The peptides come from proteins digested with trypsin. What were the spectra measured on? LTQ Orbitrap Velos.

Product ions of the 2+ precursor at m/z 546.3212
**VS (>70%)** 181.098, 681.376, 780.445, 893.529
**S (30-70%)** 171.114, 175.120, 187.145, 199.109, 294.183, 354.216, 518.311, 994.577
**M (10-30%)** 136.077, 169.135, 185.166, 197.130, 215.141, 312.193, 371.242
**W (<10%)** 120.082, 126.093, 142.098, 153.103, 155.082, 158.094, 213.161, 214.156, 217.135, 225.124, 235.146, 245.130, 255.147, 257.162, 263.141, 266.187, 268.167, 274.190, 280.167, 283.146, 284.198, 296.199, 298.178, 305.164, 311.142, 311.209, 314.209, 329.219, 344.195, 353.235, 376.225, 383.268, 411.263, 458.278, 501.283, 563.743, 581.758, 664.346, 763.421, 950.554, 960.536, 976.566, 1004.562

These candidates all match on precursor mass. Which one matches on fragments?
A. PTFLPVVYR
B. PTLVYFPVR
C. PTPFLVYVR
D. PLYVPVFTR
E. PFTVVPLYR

Answer: B
The matched b and y ions number 4 for A, 11 for B, 5 for C, 2 for D and 3 for E.

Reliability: 99%
Matched peaks:
175.120,y1
274.190,y2
371.242,y3
518.311,y4
681.376,y5
780.445,y6
893.529,y7
994.577,y8
199.109,b2
312.193,b3
411.263,b4
158.094,y1-17
257.162,y2-17
354.216,y3-17
501.283,y4-17
664.346,y5-17
763.421,y6-17
976.566,y8-18
181.098,b2-18
294.183,b3-18
171.114,a2
284.198,a3
383.268,a4
169.135,PV-28 internal
185.166,LV-28 internal
187.145,TL-28 internal
197.130,PV internal
213.161,LV internal
215.141,TL internal
217.135,FP-28 internal
235.146,VY-28 internal
245.130,FP internal
263.141,VY internal
283.146,YF-28 internal
296.199,TLV-18 internal
311.142,YF internal
314.209,TLV internal
376.225,LVY internal
120.082,immonium F
136.077,immonium Y